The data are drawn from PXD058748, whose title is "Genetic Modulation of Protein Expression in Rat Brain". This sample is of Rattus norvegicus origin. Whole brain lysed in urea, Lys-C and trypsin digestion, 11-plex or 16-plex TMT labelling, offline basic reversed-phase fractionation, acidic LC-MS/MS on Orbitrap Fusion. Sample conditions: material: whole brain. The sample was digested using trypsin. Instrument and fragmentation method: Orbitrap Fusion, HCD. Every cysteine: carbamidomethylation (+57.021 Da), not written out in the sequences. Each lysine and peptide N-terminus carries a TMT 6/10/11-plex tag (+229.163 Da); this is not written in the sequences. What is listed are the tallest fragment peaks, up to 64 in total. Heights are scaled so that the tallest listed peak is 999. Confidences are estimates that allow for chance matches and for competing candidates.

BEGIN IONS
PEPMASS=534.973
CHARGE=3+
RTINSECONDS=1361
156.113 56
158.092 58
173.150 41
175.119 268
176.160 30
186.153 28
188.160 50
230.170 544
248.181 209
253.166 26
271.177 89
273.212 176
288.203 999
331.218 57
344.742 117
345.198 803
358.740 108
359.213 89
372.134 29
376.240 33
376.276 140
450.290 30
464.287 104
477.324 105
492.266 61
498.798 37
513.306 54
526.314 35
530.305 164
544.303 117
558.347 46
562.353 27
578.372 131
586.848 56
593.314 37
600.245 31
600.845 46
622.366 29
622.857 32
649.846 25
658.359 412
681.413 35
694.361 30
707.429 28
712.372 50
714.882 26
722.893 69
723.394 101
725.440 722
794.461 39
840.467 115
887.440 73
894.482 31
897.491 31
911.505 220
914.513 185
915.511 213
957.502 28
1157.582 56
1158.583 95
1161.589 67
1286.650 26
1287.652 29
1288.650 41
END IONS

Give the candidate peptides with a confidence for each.
EKPNCLDLR
Confidence in the match: secure

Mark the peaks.
| m/z | ion |
|---|---|
| 288.203 | y2 |
| 230.170 | cleaved tag |
| 658.359 | b7^2 |
| 175.119 | y1 |
| 544.303 | b5^2 |
| 358.740 | b2^2 |
| 464.287 | b4^2 |
| 359.213 | b1 |
| 271.177 | y2-17 |
| 887.440 | y7 |
| 158.092 | y1-17 |
| 331.218 | a1 |
| 600.845 | b6^2 |
| 622.857 | y8^2 |
| 600.245 | int PNCLD |
| 372.134 | int PNC |
| 649.846 | b7-17^2 |

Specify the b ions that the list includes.
b1, b2, b4, b5, b6 and b7.

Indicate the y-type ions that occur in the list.
y1, y2, y7 and y8.